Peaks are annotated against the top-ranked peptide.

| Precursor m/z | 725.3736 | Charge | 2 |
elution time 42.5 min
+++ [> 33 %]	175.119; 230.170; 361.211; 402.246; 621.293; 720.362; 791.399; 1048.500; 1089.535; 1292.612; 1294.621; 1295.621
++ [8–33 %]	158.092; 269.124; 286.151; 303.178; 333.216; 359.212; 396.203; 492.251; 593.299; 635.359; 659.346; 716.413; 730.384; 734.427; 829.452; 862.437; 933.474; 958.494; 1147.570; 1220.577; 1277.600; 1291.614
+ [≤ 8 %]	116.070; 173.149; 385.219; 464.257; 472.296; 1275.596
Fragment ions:
175.12  y1
303.18  y2
402.25  y3
659.35  y6
730.38  y7
829.45  y8
958.49  y9
1089.54  y10
361.21  b1
492.25  b2
621.29  b3
720.36  b4
791.40  b5
862.44  b6
933.47  b7
1048.50  b8
1147.57  b9
158.09  y1-NH3
286.15  y2-NH3
385.22  y3-NH3
333.22  a1
464.26  a2
593.30  a3
230.17  cleaved tag
Suggested sequence: [TMT6plex]-MMEVAAADVQR
Reliability: very strong, 99%
Monoisotopic mass: 1448.7319 Da
Precursor mass error: +0.5 ppm
Backbone bonds with an ion: 10 of 10
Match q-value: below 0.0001
From protein: Cytosolic non-specific dipeptidase (Cndp2, Q9D1A2)
Protein positions: 44-54
Species: Mus musculus
Order not shown by the fragments: none

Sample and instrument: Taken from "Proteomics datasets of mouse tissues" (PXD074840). Sample origin: Mus musculus. Conditions of this sample: strain: C57BL/6N; sex: male and female mixed in TMT set. Digested with trypsin. Which instrument and fragmentation? Orbitrap Exploris 240 and HCD.